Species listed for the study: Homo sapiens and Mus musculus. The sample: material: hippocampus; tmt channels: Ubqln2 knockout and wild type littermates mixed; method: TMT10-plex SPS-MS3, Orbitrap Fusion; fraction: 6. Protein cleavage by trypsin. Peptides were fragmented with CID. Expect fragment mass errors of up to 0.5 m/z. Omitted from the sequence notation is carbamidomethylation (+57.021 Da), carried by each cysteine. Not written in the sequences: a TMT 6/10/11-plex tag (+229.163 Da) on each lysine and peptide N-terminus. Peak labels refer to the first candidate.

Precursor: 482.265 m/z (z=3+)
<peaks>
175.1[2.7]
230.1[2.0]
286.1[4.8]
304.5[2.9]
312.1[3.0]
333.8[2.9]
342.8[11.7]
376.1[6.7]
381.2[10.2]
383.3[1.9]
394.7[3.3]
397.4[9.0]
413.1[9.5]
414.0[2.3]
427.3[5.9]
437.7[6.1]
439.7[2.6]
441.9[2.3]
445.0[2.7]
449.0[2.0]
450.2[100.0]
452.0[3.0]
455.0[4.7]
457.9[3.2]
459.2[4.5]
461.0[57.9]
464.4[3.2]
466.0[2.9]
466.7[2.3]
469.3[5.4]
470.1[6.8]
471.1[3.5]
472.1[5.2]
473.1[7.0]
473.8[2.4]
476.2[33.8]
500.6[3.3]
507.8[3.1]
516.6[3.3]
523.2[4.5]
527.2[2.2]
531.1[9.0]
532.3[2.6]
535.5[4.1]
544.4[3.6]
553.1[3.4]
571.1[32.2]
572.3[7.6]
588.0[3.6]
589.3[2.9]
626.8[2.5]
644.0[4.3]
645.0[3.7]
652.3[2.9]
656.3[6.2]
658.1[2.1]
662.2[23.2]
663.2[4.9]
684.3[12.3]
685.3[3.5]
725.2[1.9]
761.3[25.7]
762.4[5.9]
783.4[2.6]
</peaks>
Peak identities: {"p-H2O+++": 476.2, "y5": 571.1, "b5": 761.3, "b4": 662.2, "y6": 684.3, "y6++": 342.8, "b5++": 381.2, "y3": 413.1, "b3": 531.1, "y5 M+1": 572.3, "b5 M+1": 762.4, "b4 M+1": 663.2, "y6 M+1": 685.3, "y2": 312.1, "y7": 783.4, "b3 M+1": 532.3}
Possible sequences:
- DSVMVLSATHR | 99%
Modified residues: only the fixed ones | Calculated mass: 1443.7707 Da | Explained intensity: 37% | Bonds covered: 6 of 10 | Precursor neutral mass: 1443.773 Da